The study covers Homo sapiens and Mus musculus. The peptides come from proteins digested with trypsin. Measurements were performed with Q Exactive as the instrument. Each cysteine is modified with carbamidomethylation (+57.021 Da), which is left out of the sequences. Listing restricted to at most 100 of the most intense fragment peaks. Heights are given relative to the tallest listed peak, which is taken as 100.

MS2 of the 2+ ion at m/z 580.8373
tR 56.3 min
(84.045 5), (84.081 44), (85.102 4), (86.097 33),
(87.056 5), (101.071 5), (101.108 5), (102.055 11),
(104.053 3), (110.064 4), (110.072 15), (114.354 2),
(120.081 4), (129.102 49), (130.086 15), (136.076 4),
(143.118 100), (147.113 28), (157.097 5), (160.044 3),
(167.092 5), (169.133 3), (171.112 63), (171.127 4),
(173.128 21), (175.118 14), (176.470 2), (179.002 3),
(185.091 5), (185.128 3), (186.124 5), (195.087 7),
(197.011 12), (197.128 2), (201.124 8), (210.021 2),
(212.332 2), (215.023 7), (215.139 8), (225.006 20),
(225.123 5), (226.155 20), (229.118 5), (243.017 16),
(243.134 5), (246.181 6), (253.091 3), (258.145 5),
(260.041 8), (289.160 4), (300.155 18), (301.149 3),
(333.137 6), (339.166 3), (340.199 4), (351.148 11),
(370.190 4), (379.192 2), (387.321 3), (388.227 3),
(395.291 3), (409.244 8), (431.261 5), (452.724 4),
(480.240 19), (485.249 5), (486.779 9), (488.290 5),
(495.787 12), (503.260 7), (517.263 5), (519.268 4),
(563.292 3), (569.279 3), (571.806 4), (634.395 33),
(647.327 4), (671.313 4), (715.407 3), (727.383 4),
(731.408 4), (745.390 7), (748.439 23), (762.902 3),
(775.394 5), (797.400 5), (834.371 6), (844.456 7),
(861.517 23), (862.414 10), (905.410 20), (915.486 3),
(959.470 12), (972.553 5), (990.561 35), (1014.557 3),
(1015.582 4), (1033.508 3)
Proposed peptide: AVELNPKYVK (prob. 0.99)
PTMs: none
Precursor error: -0.1 ppm
Matched intensity: 61%
Bond coverage: 7 of 9
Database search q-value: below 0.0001
Neutral mass: 1159.660 Da
Residues whose order the peaks leave open: A1-V2, P6-K7
Annotation: 84.045 -> imm E-H2O, 84.081 -> imm K-NH3, 86.097 -> imm L/I, 87.056 -> imm N, 101.108 -> imm K, 102.055 -> imm E, 129.102 -> y1-H2O+, 130.086 -> y1-NH3+, 136.076 -> imm Y, 143.118 -> a2+, 147.113 -> y1+, 171.112 -> b2+, 201.124 -> VE-CO internal, 215.139 -> EL-CO internal, 225.123 -> EL-H2O internal, 226.155 -> PK internal, 229.118 -> VE internal, 243.134 -> EL internal, 246.181 -> y2+, 300.155 -> b3+, 340.199 -> NPK internal, 409.244 -> y3+, 431.261 -> y7++, 486.779 -> y8-H2O++, 495.787 -> y8++, 503.260 -> NPKY internal, 634.395 -> y5+, 731.408 -> y6-NH3+, 748.439 -> y6+, 861.517 -> y7+, 915.486 -> b8+, 972.553 -> y8-H2O+, 990.561 -> y8+, 1014.557 -> b9+